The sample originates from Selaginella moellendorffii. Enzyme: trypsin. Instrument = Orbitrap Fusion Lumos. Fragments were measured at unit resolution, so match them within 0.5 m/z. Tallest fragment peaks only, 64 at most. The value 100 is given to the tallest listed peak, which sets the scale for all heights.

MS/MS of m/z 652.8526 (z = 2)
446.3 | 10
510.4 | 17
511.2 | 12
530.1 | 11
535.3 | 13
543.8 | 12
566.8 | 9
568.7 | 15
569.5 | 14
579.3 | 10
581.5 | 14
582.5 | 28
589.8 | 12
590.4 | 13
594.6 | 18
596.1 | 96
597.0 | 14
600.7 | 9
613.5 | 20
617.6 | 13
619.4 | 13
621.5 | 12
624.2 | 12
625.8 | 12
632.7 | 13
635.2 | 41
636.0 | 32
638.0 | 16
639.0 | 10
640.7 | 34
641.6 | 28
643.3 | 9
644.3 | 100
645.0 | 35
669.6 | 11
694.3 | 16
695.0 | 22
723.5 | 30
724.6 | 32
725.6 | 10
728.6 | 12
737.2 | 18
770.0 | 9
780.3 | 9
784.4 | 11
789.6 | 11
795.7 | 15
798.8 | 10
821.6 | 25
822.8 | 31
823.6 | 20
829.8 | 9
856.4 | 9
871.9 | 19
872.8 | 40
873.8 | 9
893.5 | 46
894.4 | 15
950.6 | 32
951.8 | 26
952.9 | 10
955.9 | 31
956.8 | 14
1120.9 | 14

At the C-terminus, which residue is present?
R = arginine.

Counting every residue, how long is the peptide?
Number of residues: 13.

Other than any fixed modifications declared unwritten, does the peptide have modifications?
The answer is no.

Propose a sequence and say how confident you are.
ALGIQVAAAGYDR
Estimated confidence: 98%
Not ruled out: none in contention

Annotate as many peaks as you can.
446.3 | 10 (n/a)
510.4 | 17 (y4)
511.2 | 12 (n/a)
530.1 | 11 (n/a)
535.3 | 13 (n/a)
543.8 | 12 (n/a)
566.8 | 9 (n/a)
568.7 | 15 (n/a)
569.5 | 14 (n/a)
579.3 | 10 (n/a)
581.5 | 14 (y5)
582.5 | 28 (b6)
589.8 | 12 (n/a)
590.4 | 13 (n/a)
594.6 | 18 (n/a)
596.1 | 96 (n/a)
597.0 | 14 (n/a)
600.7 | 9 (n/a)
613.5 | 20 (n/a)
617.6 | 13 (y12++)
619.4 | 13 (n/a)
621.5 | 12 (n/a)
624.2 | 12 (n/a)
625.8 | 12 (n/a)
632.7 | 13 (n/a)
635.2 | 41 (n/a)
636.0 | 32 (n/a)
638.0 | 16 (n/a)
639.0 | 10 (n/a)
640.7 | 34 (n/a)
641.6 | 28 (n/a)
643.3 | 9 (n/a)
644.3 | 100 (precursor-H2O++)
645.0 | 35 (n/a)
669.6 | 11 (n/a)
694.3 | 16 (n/a)
695.0 | 22 (n/a)
723.5 | 30 (y7)
724.6 | 32 (b8)
725.6 | 10 (b8 isotope)
728.6 | 12 (n/a)
737.2 | 18 (n/a)
770.0 | 9 (n/a)
780.3 | 9 (n/a)
784.4 | 11 (n/a)
789.6 | 11 (n/a)
795.7 | 15 (n/a)
798.8 | 10 (n/a)
821.6 | 25 (n/a)
822.8 | 31 (n/a)
823.6 | 20 (n/a)
829.8 | 9 (n/a)
856.4 | 9 (n/a)
871.9 | 19 (n/a)
872.8 | 40 (n/a)
873.8 | 9 (n/a)
893.5 | 46 (n/a)
894.4 | 15 (n/a)
950.6 | 32 (y9)
951.8 | 26 (n/a)
952.9 | 10 (n/a)
955.9 | 31 (n/a)
956.8 | 14 (n/a)
1120.9 | 14 (n/a)